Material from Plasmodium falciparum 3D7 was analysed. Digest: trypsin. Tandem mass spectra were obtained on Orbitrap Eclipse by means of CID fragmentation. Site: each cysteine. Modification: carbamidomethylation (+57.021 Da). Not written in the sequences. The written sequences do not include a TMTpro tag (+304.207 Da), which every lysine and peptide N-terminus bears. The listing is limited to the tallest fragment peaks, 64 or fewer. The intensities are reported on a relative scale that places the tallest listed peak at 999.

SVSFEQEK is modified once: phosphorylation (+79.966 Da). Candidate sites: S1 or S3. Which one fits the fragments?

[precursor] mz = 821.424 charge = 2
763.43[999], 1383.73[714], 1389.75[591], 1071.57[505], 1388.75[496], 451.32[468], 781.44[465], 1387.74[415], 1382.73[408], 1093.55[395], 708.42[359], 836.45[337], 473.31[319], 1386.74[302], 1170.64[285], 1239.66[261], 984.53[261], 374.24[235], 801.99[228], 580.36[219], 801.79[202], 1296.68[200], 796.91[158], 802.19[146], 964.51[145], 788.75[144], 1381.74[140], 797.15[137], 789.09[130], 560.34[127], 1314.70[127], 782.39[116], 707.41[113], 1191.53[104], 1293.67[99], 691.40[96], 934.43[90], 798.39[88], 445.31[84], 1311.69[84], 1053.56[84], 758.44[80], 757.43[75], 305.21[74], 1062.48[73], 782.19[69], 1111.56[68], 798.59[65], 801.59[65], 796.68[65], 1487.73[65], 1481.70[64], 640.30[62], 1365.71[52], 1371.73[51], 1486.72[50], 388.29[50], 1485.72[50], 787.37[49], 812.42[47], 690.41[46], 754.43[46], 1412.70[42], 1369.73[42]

Localization to S1 is in line with y6 at 1071.57 and y7 at 1170.64; localization to S3 is not. S1 is the modified position, so the peptide reads S(ph)VSFEQEK.

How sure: 0.99
Assignments: y1 at 451.32 | y2 at 580.36 | y3 at 708.42 | y5 at 984.53 | y6 at 1071.57 | y7 at 1170.64 | b5 at 934.43 | b6 at 1062.48 | b7 at 1191.53 | y3-H2O at 690.41 | y3-NH3 at 691.40 | y6-H2O at 1053.56 | b2-H3PO4 at 473.31 | b3-H3PO4 at 560.34 | b3-H2O at 640.30 | b4-H3PO4 at 707.41 | b4-H2O at 787.37 | b5-H3PO4 at 836.45 | b6-H3PO4 at 964.51 | b7-H3PO4 at 1093.55 | prec-H2O²⁺ at 812.42 | tag ion at 305.21